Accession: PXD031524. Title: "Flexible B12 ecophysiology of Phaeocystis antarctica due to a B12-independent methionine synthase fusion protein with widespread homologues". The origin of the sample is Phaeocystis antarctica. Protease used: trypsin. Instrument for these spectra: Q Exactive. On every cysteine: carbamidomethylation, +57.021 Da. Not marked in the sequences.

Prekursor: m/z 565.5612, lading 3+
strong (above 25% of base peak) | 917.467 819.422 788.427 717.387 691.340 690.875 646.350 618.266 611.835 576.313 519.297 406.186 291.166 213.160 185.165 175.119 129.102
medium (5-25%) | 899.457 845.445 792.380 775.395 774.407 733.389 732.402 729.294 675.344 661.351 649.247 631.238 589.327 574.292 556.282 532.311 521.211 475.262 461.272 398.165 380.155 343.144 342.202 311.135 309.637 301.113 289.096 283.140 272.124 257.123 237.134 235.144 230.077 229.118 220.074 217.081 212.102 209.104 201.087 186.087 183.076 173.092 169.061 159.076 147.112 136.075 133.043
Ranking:
- CSICGAANDQPDACR - high
Formula: C63H103N23O26S3; Calculated mass: 1693.6607 Da; Precursor error: +0.6 ppm; Explained intensity: 25%; Bond coverage: 5 of 14; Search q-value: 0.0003; From protein: Uncharacterized protein (PANT1444_LOCUS10501, A0A7S0ELY3); Taxon: Phaeocystis antarctica; Neutral mass: 1693.662 Da; Stretches of unproven order: C1-A6, A7-Q10, A13-C14
Labelled peaks: {"y1": 175.119, "y3": 406.186, "y4": 521.211, "y5": 618.266, "y5²⁺": 309.637, "b6": 649.247, "y6-NH3": 729.294, "b3-H2O": 343.144, "b6-H2O": 631.238, "a1": 133.043, "a2": 220.074, "int(AAN)": 257.123, "int(CGA)": 289.096, "int(AND)": 301.113}